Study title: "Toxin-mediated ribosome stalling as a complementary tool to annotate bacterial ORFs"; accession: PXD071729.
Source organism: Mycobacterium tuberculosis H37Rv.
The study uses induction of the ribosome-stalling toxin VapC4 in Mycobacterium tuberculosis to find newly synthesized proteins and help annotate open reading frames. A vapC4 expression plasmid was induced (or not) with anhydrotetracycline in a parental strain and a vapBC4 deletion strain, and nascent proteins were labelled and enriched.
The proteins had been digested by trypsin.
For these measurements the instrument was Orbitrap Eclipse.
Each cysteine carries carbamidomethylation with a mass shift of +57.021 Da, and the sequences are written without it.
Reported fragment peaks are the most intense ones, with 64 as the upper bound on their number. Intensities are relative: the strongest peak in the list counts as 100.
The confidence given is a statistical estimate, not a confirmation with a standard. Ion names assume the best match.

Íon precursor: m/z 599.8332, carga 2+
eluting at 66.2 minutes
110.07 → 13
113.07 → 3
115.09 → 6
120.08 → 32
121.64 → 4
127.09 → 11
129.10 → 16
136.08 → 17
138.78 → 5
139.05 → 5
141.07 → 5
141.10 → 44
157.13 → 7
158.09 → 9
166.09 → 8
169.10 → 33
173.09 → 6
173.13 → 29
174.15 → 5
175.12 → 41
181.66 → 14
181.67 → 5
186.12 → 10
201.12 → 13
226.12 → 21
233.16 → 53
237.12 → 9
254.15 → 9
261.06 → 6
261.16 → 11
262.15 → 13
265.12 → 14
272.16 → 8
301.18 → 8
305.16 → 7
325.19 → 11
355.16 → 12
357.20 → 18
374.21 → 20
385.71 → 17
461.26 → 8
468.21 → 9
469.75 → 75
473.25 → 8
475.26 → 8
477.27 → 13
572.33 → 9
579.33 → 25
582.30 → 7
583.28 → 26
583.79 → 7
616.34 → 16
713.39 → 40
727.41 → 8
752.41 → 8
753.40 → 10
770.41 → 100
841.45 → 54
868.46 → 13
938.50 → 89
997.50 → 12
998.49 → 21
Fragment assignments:
175.12 y1 +R
616.34 y6
713.39 y7 +P
357.20 y7++
770.41 y8 +G
385.71 y8++
841.45 y9 +A
938.50 y10 +P
469.75 y10++
261.16 b2 +FI
158.09 y1-NH3
752.41 y8-H2O
233.16 a2
141.10 int(PA-CO)
169.10 int(PA)
226.12 int(PAG)
120.08 immonium F
Leading candidate: FIPAGPSGSPLR - near certain
Monoisotopic mass: 1197.6506 Da
Intensity explained: 58%
Bond coverage: 6 of 11
Species: Mycobacterium tuberculosis